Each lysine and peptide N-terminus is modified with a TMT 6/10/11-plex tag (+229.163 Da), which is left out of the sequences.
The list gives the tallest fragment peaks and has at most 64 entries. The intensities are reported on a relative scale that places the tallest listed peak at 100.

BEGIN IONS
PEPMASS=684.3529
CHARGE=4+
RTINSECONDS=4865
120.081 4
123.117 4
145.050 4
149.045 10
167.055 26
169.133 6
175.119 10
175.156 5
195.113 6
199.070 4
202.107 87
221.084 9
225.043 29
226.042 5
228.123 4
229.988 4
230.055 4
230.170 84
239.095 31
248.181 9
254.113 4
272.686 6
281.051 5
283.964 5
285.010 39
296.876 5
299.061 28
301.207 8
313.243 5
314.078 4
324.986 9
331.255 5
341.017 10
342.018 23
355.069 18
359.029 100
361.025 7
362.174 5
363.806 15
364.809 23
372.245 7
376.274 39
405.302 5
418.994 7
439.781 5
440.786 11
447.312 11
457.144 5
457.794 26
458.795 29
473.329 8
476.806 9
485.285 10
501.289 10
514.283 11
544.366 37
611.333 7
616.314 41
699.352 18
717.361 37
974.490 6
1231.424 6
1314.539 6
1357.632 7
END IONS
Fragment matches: 376.274 [y1], 447.312 [y2], 544.366 [y3], 272.686 [y3^2], 301.207 [b1], 372.245 [b2], 501.289 [b3], 616.314 [b4], 717.361 [b5], 699.352 [b5-18], 230.170 [whole tag]
Leading candidate: AAEDTPPATASSDSSSTTAAAAPAK
Est. probability: 0.90
Could also be: none in contention
PTMs: only the fixed ones; Theoretical neutral mass: 2733.3710 Da; Error: +4.2 ppm; Bond coverage: 8 of 24; Measured neutral mass: 2733.382 Da; Order not fixed by the main ion series: P6-A22

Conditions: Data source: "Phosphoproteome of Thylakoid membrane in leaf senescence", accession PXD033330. The sample material stems from Arabidopsis thaliana. The study asks how the thylakoid kinase STN7 affects leaf senescence in Arabidopsis. Thylakoid membrane proteomes and phosphoproteomes from wild type and stn7 mutant leaves across senescence were compared using 6-plex TMT labelling, with all conditions mixed in each run. Conditions of this sample: material: leaf thylakoid membrane; extract: phosphopeptides (Fe3+-NTA IMAC enrichment); fraction: 03. Enzymatic digestion was performed using trypsin. Recorded on Q Exactive.